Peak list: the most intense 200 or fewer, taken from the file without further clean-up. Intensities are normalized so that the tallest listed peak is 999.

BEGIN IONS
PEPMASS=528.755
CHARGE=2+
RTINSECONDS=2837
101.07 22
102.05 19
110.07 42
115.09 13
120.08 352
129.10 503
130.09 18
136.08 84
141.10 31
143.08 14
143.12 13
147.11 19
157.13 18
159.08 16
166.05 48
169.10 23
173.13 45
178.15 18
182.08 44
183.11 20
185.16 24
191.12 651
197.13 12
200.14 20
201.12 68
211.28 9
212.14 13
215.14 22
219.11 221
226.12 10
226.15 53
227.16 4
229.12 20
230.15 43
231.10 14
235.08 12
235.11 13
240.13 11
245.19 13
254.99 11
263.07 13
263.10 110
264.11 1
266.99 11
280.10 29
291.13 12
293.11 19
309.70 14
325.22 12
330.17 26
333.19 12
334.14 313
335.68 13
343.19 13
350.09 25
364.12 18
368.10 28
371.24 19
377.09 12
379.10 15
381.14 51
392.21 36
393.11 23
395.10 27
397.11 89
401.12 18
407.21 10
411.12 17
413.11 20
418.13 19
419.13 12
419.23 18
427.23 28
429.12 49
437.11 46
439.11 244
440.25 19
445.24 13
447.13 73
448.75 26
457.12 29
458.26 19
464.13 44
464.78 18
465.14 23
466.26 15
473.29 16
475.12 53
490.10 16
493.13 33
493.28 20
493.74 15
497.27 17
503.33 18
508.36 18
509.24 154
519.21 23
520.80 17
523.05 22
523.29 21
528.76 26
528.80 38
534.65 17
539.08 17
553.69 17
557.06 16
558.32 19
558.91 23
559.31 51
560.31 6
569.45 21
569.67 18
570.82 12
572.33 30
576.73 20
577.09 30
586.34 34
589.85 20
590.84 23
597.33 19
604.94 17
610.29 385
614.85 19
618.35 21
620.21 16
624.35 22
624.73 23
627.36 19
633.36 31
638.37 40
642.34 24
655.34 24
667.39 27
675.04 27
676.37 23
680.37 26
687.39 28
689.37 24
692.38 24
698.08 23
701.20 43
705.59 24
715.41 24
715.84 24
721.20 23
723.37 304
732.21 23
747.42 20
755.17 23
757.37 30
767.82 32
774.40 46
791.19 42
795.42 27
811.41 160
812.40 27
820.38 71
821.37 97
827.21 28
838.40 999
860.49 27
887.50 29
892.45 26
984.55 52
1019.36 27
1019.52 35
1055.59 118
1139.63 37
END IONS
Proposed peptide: AFDLTKTNM(ox) (confidence 99%)
Formula: C45H73N11O16S | Theoretical neutral mass: 1055.4957 Da | Matched intensity: 49% | Cleavages seen: 7 of 8 | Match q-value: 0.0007 | Source protein: N-alpha-acetyltransferase 40 (NAA40, Q86UY6) | Location: 73-81 | Protein's organism: Homo sapiens | Precursor neutral mass: 1055.495 Da | Residues whose order the peaks leave open: A1-F2
Ion assignments: 166.05 = y(1) +M(ox), 280.10 = y(2) +N, 381.14 = y(3) +T, 509.24 = y(4) +K, 610.29 = y(5) +T, 723.37 = y(6) +L, 838.40 = y(7) +D, 219.11 = b(2) +AF, 334.14 = b(3) +D, 676.37 = b(6) +LTK, 102.05 = y(1)-CH4SO, 263.07 = y(2)-NH3, 364.12 = y(3)-NH3, 445.24 = y(4)-CH4SO, 774.40 = y(7)-CH4SO, 820.38 = y(7)-H2O, 821.37 = y(7)-NH3, 191.12 = a(2), 528.76 = prec^2+, 197.13 = internal LT-H2O, 201.12 = internal DL-CO, 212.14 = internal TK-H2O, 215.14 = internal LT, 229.12 = internal DL, 230.15 = internal TK, 235.11 = internal FD-CO, 263.10 = internal FD, 330.17 = internal DLT, 458.26 = internal DLTK, 120.08 = imm F, 264.11 = internal FD 13C

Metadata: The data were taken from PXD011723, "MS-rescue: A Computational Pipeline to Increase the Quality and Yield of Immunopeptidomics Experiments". Taxonomy: Homo sapiens. There was no protease digestion in this experiment. The spectra were recorded on Orbitrap Fusion Lumos.